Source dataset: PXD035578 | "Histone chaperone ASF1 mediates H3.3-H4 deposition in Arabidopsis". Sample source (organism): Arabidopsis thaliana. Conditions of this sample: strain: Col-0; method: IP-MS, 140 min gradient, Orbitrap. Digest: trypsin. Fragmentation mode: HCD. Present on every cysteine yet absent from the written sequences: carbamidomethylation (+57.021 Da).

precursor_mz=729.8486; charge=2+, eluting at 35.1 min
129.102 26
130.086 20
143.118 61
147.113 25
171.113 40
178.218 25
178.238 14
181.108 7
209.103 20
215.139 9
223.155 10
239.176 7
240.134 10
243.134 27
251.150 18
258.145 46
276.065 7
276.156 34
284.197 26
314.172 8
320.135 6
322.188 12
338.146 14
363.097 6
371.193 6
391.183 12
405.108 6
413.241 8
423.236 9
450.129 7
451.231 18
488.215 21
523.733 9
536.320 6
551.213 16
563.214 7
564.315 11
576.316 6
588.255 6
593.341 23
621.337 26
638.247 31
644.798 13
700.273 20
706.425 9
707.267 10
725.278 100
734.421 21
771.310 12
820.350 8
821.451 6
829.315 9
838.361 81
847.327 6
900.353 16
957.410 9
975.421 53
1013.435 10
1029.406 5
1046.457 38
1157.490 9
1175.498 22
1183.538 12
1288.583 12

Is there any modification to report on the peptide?
No, there is none to report.

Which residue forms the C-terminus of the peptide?
Lysine (K).

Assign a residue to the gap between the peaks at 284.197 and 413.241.
The spacing comes out at 129.044. That corresponds to glutamate (E), residue mass 129.043.

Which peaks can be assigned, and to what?
147.113 = y_1; 276.156 = y_2; 391.183 = y_3; 551.213 = y_4; 638.247 = y_5; 725.278 = y_6; 838.361 = y_7; 975.421 = y_8; 488.215 = y_8++; 1046.457 = y_9; 523.733 = y_9++; 1175.498 = y_10; 588.255 = y_10++; 1288.583 = y_11; 644.798 = y_11++; 171.113 = b_2; 284.197 = b_3; 413.241 = b_4; 621.337 = b_6; 734.421 = b_7; 821.451 = b_8; 1183.538 = b_11; 129.102 = y_1-H2O; 130.086 = y_1-NH3; 258.145 = y_2-H2O; 707.267 = y_6-H2O; 820.350 = y_7-H2O; 957.410 = y_8-H2O; 1157.490 = y_10-H2O; 143.118 = a_2; 593.341 = a_6; 706.425 = a_7; 181.108 = internal-AH-CO; 209.103 = internal-AH; 215.139 = internal-LE-CO; 223.155 = internal-HL-CO; 243.134 = internal-LE; 251.150 = internal-HL; 276.065 = internal-CD; 314.172 = internal-LEA; 320.135 = internal-EAH-H2O; 322.188 = internal-AHL; 338.146 = internal-EAH; 363.097 = internal-SCD; 405.108 = internal-CDE; 450.129 = internal-SSCD; 451.231 = internal-LEAH

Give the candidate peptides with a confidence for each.
GILEAHLSSCDEK
Certainty: firm, 99%
Other candidates: nothing close

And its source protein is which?
Acetyl-CoA carboxylase 1 (ACC1, Q38970), residues 862 to 874 (other genes whose proteins hold it: 7).

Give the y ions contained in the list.
y1, y2, y3, y4, y5, y6, y7, y8, y9, y10 and y11.

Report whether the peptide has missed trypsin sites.
None present.

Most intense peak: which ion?
The peak at m/z 725.278 belongs to y_6, i.e. the last 6 residues (SSCDEK), charge 1+.